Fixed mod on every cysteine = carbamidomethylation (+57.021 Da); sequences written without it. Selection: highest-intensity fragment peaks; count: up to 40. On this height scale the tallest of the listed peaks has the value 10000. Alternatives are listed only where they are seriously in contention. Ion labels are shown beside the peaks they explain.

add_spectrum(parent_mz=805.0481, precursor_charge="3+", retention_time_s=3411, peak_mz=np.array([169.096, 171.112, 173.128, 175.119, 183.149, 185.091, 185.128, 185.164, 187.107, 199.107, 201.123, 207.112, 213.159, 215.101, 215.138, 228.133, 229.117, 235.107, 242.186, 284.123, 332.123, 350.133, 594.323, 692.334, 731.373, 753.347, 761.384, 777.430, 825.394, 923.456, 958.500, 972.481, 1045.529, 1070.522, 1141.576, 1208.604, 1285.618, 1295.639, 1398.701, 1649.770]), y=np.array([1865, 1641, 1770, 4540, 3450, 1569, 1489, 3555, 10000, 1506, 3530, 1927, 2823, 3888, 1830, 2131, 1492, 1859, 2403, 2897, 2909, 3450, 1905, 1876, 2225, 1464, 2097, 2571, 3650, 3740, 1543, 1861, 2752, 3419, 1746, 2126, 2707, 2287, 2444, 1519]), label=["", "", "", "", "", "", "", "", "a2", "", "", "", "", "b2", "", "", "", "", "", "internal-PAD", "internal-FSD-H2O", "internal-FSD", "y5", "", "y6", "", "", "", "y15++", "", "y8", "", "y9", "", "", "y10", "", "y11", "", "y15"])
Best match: DVFSDISPADASYSVQHGNLYK
Probability correct: 90%
Calculated mass: 2412.1234 Da | Precursor mass error: -0.4 ppm | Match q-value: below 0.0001 | Source protein: 6-phosphogluconolactonase (PTTT1_LOCUS2588, A0A8J9SXQ6) | Protein's organism: Phaeodactylum tricornutum | Neutral mass: 2412.122 Da

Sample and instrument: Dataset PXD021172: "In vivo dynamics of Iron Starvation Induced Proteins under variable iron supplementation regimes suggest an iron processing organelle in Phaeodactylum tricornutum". The sample material stems from Phaeodactylum tricornutum. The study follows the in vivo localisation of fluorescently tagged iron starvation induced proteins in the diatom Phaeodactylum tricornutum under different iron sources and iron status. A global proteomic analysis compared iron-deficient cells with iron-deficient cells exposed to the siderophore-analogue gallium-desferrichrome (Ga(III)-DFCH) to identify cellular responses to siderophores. Conditions of this sample: material: cells. Cleavage enzyme: trypsin. What were the spectra measured on? Q Exactive Plus.